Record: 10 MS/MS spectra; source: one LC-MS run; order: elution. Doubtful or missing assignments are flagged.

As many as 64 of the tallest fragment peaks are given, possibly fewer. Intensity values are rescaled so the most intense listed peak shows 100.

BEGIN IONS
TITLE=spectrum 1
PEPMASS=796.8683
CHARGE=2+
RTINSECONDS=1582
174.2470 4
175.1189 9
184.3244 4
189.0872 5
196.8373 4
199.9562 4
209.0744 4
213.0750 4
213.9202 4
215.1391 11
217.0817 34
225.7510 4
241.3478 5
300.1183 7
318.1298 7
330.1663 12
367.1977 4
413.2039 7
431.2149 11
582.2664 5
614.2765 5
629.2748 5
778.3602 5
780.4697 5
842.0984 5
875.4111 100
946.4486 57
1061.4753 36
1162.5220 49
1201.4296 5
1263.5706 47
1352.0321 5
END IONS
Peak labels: {"175.12": "y1", "189.09": "a2", "215.14": "IT internal", "217.08": "b2", "300.12": "TTD-H2O internal", "318.13": "TTD internal", "330.17": "b3", "413.20": "b4-H2O", "431.21": "b4", "629.27": "b6-H2O", "778.36": "y6", "875.41": "y7", "946.45": "y8", "1061.48": "y9", "1162.52": "y10", "1263.57": "y11"}
Call: TDITTDAPETTE[Methyl]ER
Estimated confidence: unlikely, 30%
Close rivals: TDITTDAPETTEE[Methyl]R (unlikely, 30%); TDITTDAPE[Methyl]TTEER (unlikely, 30%)
The peaks do not settle the modification site.

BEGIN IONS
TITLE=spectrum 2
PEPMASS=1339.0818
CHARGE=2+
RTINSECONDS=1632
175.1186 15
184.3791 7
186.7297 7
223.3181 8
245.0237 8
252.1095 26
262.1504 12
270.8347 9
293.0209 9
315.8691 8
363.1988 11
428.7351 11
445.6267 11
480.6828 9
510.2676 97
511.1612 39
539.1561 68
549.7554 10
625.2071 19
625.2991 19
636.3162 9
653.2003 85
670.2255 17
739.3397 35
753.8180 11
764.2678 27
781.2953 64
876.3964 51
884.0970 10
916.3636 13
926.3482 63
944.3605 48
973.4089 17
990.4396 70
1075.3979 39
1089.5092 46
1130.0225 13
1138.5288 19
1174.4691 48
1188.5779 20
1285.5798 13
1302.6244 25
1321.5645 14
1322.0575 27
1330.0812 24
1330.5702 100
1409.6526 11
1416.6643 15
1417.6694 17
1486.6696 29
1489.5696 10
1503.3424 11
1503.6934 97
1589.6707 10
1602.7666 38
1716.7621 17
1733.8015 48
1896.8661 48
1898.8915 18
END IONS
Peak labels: {"175.12": "y1", "252.11": "HN internal", "262.15": "y2", "363.20": "y3", "510.27": "y4", "511.16": "a4", "539.16": "b4", "625.21": "a5", "625.30": "y5", "653.20": "b5", "739.34": "y6", "764.27": "b6-NH3", "781.30": "b6", "876.40": "y7", "916.36": "a7", "926.35": "b7-H2O", "944.36": "b7", "973.41": "y8-NH3", "990.44": "y8", "1075.40": "b8", "1089.51": "y9", "1130.02": "y19-NH3^2", "1138.53": "y19^2", "1174.47": "b9", "1188.58": "y10", "1302.62": "y11", "1330.08": "p-H2O^2", "1330.57": "p-NH3^2", "1416.66": "y12", "1417.67": "y12 13C", "1486.67": "y13-NH3", "1503.69": "y13", "1602.77": "y14", "1716.76": "y15-NH3", "1733.80": "y15", "1896.87": "y16"}
Call: C[Pyro-carbamidomethyl]EEHNKYMVSNNVVNHNDFTSR
Estimated confidence: likely, 70%
Close rivals: none found

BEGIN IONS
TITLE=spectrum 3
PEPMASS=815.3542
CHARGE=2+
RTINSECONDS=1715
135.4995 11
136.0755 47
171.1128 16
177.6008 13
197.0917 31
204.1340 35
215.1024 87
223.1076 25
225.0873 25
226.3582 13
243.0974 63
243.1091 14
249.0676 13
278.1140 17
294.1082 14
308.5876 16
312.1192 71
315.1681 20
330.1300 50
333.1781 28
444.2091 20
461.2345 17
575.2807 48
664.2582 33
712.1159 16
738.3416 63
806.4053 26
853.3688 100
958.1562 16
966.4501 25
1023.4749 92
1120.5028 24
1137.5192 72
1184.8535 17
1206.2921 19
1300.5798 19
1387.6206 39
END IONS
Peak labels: {"136.08": "Y immonium", "171.11": "GL internal", "204.13": "y2", "215.10": "a2", "225.09": "b2-H2O", "243.10": "b2", "243.11": "NQ internal", "278.11": "YN internal", "312.12": "b3-H2O", "315.17": "y3-H2O", "330.13": "b3", "333.18": "y3", "444.21": "y4-NH3", "461.23": "y4", "575.28": "y5", "664.26": "b6", "738.34": "y6", "853.37": "y7", "966.45": "y8", "1023.47": "y9", "1137.52": "y10", "1300.58": "y11", "1387.62": "y12"}
Call: [Acetyl]-AESYNGLDYNQEGK
Estimated confidence: probable, 85%
Close rivals: none found

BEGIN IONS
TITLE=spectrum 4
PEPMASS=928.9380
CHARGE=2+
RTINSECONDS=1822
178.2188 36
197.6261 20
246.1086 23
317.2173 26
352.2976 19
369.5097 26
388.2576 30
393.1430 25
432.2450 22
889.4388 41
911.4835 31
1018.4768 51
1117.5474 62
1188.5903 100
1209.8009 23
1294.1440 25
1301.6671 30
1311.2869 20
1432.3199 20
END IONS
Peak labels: {"246.11": "b3", "317.22": "y3", "393.14": "b4", "432.25": "y4", "889.44": "y9", "1018.48": "y10", "1117.55": "y11", "1188.59": "y12", "1301.67": "y13"}
Call: STGM[Oxidation]YLAVENNGTAN[Deamidated]GLK
Estimated confidence: probable, 95%
Close rivals: none found

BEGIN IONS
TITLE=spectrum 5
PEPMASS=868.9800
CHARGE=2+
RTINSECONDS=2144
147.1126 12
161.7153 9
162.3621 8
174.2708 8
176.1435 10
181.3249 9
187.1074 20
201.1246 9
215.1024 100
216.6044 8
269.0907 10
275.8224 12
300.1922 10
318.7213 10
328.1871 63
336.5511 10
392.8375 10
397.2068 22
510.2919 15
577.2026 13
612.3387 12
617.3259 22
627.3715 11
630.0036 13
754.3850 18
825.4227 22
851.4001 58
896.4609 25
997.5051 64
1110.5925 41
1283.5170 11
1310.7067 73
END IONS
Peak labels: {"147.11": "y1", "187.11": "a2", "201.12": "SL internal", "215.10": "b2", "300.19": "a3", "328.19": "b3", "612.34": "y11^2", "617.33": "y5", "627.37": "b6", "754.39": "y6", "825.42": "y7", "896.46": "y8", "997.51": "y9", "1110.59": "y10", "1310.71": "y12"}
Call: AE[Methyl]LVSLITAAHNENIK
Estimated confidence: probable, 90%
Close rivals: none found

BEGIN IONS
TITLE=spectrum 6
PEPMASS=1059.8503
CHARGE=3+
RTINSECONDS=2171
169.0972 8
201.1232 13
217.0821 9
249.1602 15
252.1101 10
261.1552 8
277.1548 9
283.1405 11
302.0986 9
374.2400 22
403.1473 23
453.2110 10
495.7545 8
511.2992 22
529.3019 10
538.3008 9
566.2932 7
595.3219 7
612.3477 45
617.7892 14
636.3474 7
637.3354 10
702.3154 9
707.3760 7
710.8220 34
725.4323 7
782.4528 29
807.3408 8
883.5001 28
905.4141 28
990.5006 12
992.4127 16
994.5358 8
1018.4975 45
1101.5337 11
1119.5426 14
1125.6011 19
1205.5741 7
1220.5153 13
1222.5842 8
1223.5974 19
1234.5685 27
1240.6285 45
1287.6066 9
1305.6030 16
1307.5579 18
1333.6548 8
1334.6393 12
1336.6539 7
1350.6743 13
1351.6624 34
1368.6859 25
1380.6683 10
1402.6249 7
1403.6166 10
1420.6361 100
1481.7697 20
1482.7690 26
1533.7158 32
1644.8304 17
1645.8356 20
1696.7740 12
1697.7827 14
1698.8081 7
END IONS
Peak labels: {"201.12": "b2", "217.08": "TD internal", "249.16": "IY-CO internal", "252.11": "HN internal", "277.15": "IY internal", "302.10": "DAD internal", "374.24": "y3", "403.15": "TDAD internal", "453.21": "b9^2", "511.30": "y4", "538.30": "a5", "566.29": "b5", "595.32": "y5-NH3", "612.35": "y5", "617.79": "b12^2", "637.34": "b6", "710.82": "b14^2", "725.43": "y6", "782.45": "y7", "883.50": "y8", "905.41": "b9", "990.50": "a10", "994.54": "y9-NH3", "1018.50": "b10", "1101.53": "b11-H2O", "1119.54": "b11", "1125.60": "y10", "1223.60": "y11-NH3", "1234.57": "b12", "1240.63": "y11", "1287.61": "b13-H2O", "1305.60": "b13", "1350.67": "y12-H2O", "1351.66": "y12-NH3", "1368.69": "y12", "1402.62": "b14-H2O", "1403.62": "b14-NH3", "1420.64": "b14", "1481.77": "y13", "1482.77": "y13 13C", "1533.72": "b15", "1644.83": "y14", "1645.84": "y14 13C", "1696.77": "b16", "1697.78": "b16 13C"}
Call: ISIDHAD[Dehydrated]GNLTDADIYLQDNQTGITHNLK
Estimated confidence: probable, 85%
Close rivals: none found

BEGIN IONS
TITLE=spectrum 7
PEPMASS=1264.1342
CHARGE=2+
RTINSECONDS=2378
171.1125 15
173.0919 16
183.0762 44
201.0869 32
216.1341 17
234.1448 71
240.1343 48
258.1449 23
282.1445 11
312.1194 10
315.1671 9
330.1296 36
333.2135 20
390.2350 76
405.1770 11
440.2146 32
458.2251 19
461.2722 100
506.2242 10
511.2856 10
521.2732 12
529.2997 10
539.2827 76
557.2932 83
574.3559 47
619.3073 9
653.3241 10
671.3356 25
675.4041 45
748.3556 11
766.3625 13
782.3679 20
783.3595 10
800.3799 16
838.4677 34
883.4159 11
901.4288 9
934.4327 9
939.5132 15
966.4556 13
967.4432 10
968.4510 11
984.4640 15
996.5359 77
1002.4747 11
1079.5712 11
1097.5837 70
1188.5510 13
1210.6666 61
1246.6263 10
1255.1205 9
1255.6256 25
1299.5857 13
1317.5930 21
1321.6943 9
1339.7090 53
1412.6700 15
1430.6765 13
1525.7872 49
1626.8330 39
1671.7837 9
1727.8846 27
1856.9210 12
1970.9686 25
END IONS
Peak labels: {"173.09": "a2", "183.08": "b2-H2O", "201.09": "b2", "216.13": "y2-H2O", "234.14": "y2", "240.13": "EK-H2O internal", "258.14": "EK internal", "312.12": "b3-H2O", "315.17": "AGVS internal", "330.13": "b3", "333.21": "y3", "390.24": "y4", "440.21": "b4-H2O", "458.23": "b4", "461.27": "y5", "529.30": "a5", "539.28": "b5-H2O", "557.29": "b5", "574.36": "y6", "653.32": "b6-H2O", "671.34": "b6", "675.40": "y7", "766.36": "b13^2", "782.37": "b7-H2O", "783.36": "b7-NH3", "800.38": "b7", "838.47": "y8", "883.42": "b8-H2O", "901.43": "b8", "939.51": "y9", "968.45": "b17-H2O^2", "984.46": "b9-H2O", "996.54": "y10", "1002.47": "b9", "1079.57": "y11-H2O", "1097.58": "y11", "1188.55": "b10", "1210.67": "y12", "1255.12": "p-H2O^2", "1255.63": "p-NH3^2", "1299.59": "b11-H2O", "1317.59": "b11", "1321.69": "y13-H2O", "1339.71": "y13", "1412.67": "b12-H2O", "1430.68": "b12", "1525.79": "y14", "1626.83": "y15", "1671.78": "b15-H2O", "1727.88": "y16", "1856.92": "y17", "1970.97": "y18"}
Call: [Acetyl]-SAEKVNETTWELTGTYTIAGVSK
Estimated confidence: probable, 90%
Close rivals: none found

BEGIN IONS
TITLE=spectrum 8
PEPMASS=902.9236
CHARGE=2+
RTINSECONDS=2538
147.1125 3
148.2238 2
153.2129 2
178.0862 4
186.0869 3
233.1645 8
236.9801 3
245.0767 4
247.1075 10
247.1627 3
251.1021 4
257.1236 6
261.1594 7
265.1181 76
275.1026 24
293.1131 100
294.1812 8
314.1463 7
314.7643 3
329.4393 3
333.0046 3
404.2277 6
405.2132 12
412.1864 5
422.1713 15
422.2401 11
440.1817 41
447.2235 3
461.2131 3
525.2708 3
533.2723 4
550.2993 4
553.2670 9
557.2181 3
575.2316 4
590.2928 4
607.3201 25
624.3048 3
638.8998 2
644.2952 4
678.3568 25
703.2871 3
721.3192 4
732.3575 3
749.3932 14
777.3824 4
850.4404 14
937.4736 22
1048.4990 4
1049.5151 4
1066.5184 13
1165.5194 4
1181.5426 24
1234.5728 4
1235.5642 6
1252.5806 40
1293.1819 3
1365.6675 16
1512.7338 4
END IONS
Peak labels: {"147.11": "y1", "186.09": "GQ internal", "233.16": "FI-CO internal", "245.08": "DE internal", "257.12": "QQ internal", "261.16": "FI internal", "265.12": "a2", "275.10": "b2-H2O", "293.11": "b2", "294.18": "y2", "314.15": "GQQ internal", "404.23": "y3-H2O", "405.21": "y3-NH3", "412.19": "a3", "422.17": "b3-H2O", "422.24": "y3", "440.18": "b3", "447.22": "FIAD internal", "461.21": "GQQF internal", "525.27": "a4", "533.27": "y4-NH3", "550.30": "y4", "553.27": "b4", "590.29": "y5-NH3", "607.32": "y5", "624.30": "b5", "678.36": "y6", "721.32": "b6-H2O", "749.39": "y7", "850.44": "y8", "937.47": "y9", "1048.50": "y10-H2O", "1066.52": "y10", "1181.54": "y11", "1234.57": "y12-H2O", "1235.56": "y12-NH3", "1252.58": "y12", "1365.67": "y13", "1512.73": "y14"}
Call: [Acetyl]-SYFIADESTAAGQQFK
Estimated confidence: probable, 85%
Close rivals: none found

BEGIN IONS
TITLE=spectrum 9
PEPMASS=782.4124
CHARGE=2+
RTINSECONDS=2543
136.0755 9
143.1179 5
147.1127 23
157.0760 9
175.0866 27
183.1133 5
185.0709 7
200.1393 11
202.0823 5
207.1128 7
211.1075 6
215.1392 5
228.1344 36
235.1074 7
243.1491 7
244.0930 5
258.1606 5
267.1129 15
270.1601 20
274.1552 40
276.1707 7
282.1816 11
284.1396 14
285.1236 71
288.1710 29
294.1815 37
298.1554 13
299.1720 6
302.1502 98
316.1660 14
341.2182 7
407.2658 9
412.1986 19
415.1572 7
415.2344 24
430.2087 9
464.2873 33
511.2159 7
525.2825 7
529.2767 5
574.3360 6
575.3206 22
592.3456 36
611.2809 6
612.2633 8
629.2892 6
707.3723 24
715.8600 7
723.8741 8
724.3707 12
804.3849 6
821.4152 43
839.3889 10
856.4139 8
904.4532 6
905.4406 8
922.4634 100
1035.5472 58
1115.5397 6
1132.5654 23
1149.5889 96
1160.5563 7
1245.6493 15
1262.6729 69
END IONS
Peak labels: {"147.11": "y1", "200.14": "LN-CO internal", "215.14": "LT internal", "228.13": "LN internal", "244.09": "DQ internal", "274.16": "a2", "276.17": "y2-H2O", "284.14": "b2-H2O", "288.17": "W[Oxidation]L-CO internal", "294.18": "y2", "299.17": "QGL internal", "302.15": "b2", "316.17": "W[Oxidation]L internal", "341.22": "LNL internal", "407.27": "y3", "415.16": "NDQG internal", "415.23": "b3", "430.21": "W[Oxidation]LN internal", "464.29": "y4", "529.28": "b4", "575.32": "y5-NH3", "592.35": "y5", "707.37": "y6", "723.87": "y12-H2O^2", "724.37": "y12-NH3^2", "804.38": "y7-NH3", "821.42": "y7", "904.45": "y8-H2O", "905.44": "y8-NH3", "922.46": "y8", "1035.55": "y9", "1132.57": "y10-NH3", "1149.59": "y10", "1245.65": "y11-NH3", "1262.67": "y11"}
Call: VW[Oxidation]LNLTNDQGLFK
Estimated confidence: likely, 75%
Close rivals: none found

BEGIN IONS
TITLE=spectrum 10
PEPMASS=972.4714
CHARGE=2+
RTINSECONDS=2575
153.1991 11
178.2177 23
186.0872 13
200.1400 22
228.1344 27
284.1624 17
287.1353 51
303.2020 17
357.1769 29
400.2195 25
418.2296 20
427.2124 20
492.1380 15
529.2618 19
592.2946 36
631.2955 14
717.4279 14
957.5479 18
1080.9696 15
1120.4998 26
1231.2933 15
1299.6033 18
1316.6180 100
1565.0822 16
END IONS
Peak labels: {"186.09": "AN internal", "200.14": "NL-CO internal", "228.13": "NL internal", "284.16": "PVS internal", "287.14": "b3", "303.20": "y3", "357.18": "NLE internal", "400.22": "b4", "418.23": "y4", "529.26": "b5", "592.29": "y6", "1120.50": "y10", "1299.60": "y12-NH3", "1316.62": "y12"}
Call: TANLEVPVSMFYSSN[Deamidated]GVK
Estimated confidence: probable, 90%
Close rivals: none found

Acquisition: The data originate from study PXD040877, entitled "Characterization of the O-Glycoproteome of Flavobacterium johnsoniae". Taxon: Flavobacterium johnsoniae UW101. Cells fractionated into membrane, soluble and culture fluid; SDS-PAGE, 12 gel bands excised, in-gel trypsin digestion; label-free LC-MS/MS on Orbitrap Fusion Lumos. Sample details: strain: UW101; extract: SDS-PAGE gel bands, trypsin digest. The sample was digested using trypsin. Acquired on Orbitrap Fusion Lumos.